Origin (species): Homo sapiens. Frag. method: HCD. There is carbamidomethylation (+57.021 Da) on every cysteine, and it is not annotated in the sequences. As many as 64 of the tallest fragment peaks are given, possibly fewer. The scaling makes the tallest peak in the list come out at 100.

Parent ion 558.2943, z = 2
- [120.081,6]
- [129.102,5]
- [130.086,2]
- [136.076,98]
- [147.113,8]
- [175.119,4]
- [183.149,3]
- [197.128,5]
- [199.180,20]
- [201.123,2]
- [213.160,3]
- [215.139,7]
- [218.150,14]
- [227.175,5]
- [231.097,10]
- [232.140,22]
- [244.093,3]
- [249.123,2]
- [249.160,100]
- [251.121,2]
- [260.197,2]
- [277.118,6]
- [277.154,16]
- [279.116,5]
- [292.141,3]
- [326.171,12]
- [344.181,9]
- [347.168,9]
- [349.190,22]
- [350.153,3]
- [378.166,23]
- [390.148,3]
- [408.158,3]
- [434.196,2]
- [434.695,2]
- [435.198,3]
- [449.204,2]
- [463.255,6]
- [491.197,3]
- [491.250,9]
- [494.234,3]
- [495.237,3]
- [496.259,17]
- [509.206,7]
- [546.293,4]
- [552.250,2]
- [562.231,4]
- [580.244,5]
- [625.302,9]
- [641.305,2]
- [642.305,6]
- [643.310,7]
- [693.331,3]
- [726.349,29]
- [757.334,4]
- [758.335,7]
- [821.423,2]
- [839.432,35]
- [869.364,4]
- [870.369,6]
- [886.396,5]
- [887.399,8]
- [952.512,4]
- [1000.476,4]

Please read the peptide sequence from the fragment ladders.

The precursor at m/z 558.2943, charge 2+, has a neutral mass of 1114.574 Da.

y ions read from the C-terminal end; the starting point is water plus a proton (19.018):
y1 147.113: +128.095 = K
y2 218.150: +71.037 = A
y3 349.190: +131.040 = M
y4 496.259: +147.069 = F
y5 625.302: +129.043 = E
y6 726.349: +101.047 = T
y7 839.432: +113.083 = L/I
y8 952.512: +113.080 = L/I
From the final y ion to the full peptide (MH+): 163.07 = Y

Spectrum assigned to YIITEFMAK (calc. 1114.573 Da). The mass differences alone cannot distinguish L from I.

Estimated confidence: almost certain, 99%
Labelled peaks: 147.113: y1, 218.150: y2, 349.190: y3, 496.259: y4, 625.302: y5, 726.349: y6, 839.432: y7, 952.512: y8, 277.154: b2, 129.102: y1-18, 130.086: y1-17, 201.123: y2-17, 821.423: y7-18, 249.160: a2, 197.128: internal IT-18, 199.180: internal II-28, 215.139: internal IT, 227.175: internal II, 231.097: internal TE, 249.123: internal EF-28, 251.121: internal FM-28, 277.118: internal EF, 279.116: internal FM, 326.171: internal ITE-18, 344.181: internal ITE, 350.153: internal FMA, 378.166: internal TEF, 390.148: internal EFM-18, 408.158: internal EFM, 491.250: internal ITEF, 509.206: internal TEFM, 120.081: imm F, 136.076: imm Y